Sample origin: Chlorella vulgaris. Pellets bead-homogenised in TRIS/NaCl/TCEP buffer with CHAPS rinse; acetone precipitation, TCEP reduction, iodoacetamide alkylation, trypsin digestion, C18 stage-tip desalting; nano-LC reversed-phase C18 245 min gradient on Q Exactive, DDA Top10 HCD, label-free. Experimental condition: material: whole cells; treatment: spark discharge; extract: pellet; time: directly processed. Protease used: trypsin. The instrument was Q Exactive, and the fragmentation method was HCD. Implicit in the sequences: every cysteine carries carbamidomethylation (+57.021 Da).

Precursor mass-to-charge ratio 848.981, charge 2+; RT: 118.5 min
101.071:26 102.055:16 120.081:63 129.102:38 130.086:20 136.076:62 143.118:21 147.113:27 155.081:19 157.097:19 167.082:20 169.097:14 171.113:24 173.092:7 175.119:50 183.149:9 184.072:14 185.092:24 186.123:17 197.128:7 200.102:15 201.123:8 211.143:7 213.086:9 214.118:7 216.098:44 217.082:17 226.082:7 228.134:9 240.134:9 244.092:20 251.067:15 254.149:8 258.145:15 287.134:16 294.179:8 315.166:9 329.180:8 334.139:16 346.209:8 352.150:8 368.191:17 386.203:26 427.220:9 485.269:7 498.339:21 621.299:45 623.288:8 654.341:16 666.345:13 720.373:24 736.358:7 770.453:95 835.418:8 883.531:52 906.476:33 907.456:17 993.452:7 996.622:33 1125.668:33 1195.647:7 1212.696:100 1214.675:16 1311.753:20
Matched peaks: 175.119 -> y1 +R | 498.339 -> y4 +PLL | 770.453 -> y7 +GNT | 883.531 -> y8 +I | 996.622 -> y9 +L | 1125.668 -> y10 +E | 1212.696 -> y11 +S | 1311.753 -> y12 +V | 171.113 -> b2 +VA | 386.203 -> b4 +TN | 485.269 -> b5 +V | 1195.647 -> y11-17 | 254.149 -> b3-18 | 368.191 -> b4-18 | 143.118 -> a2 | 287.134 -> internal ATN | 315.166 -> internal TNV | 102.055 -> imm E
Rank 1: VATNVSELIGNTPLLR
Conf.: firm
Next best: -
PTMs: none | Chemical formula: C74H129N21O24 | Backbone bonds with an ion: 9 of 15 | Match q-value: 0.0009 | Protein match: Cysteine synthase (D9Q98_000179, A0A9D4TYX6) | Neutral mass: 1695.947 Da